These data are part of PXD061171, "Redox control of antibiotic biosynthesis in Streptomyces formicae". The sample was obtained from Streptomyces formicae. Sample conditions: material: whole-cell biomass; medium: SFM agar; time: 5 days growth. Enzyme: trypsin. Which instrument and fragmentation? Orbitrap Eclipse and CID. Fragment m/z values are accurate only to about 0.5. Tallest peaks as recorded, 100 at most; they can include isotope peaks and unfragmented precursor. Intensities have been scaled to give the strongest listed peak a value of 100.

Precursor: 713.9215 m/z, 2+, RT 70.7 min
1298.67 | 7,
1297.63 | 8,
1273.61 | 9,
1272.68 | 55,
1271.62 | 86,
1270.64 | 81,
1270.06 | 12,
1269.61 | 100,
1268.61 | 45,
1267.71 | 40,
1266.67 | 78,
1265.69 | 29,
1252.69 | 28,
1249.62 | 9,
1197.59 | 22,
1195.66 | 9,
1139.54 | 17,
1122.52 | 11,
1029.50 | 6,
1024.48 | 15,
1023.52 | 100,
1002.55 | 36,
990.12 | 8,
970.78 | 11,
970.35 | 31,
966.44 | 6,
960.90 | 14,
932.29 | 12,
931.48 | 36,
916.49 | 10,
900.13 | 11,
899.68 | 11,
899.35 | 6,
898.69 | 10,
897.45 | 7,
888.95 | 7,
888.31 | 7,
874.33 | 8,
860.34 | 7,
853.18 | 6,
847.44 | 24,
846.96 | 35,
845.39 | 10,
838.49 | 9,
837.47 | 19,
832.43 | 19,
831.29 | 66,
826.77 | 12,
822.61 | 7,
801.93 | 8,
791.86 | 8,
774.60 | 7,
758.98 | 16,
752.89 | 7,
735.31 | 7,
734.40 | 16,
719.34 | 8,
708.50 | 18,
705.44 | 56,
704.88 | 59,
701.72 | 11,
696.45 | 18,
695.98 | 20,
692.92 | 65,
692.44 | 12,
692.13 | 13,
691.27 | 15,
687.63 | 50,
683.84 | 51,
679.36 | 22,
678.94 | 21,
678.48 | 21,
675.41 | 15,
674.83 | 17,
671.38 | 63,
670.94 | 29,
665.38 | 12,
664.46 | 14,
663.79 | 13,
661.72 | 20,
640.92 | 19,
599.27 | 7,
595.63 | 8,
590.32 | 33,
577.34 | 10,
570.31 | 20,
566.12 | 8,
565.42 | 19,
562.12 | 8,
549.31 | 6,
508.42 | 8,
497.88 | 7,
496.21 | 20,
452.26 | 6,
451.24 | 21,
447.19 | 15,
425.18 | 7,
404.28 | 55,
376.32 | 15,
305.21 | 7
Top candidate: (+304.21)-VGEELVAHLR
Probability correct: 0.99
Lower-ranked matches: nothing close
Modifications: a TMTpro tag on the N-terminus
Theoretical neutral mass: 1425.8265 Da
Precursor mass error: +1.4 ppm
Share of listed intensity explained: 22%
Bond coverage: 8 of 9
Protein match: Alanine racemase N-terminal domain-containing protein (KY5_4040, A0A291QBW1)
Observed mass: 1425.828 Da
Order not fixed by the main ion series: L5-V6
Assignments: 425.18 -> y3; 496.21 -> y4; 708.50 -> y6; 837.47 -> y7; 966.44 -> y8; 1023.52 -> y9; 404.28 -> b1; 590.32 -> b3; 719.34 -> b4; 931.48 -> b6; 1002.55 -> b7; 1139.54 -> b8; 1252.69 -> b9; 376.32 -> a1; 704.88 -> precursor-H2O^2+; 838.49 -> y7 13C; 932.29 -> b6 13C; 1024.48 -> y9 13C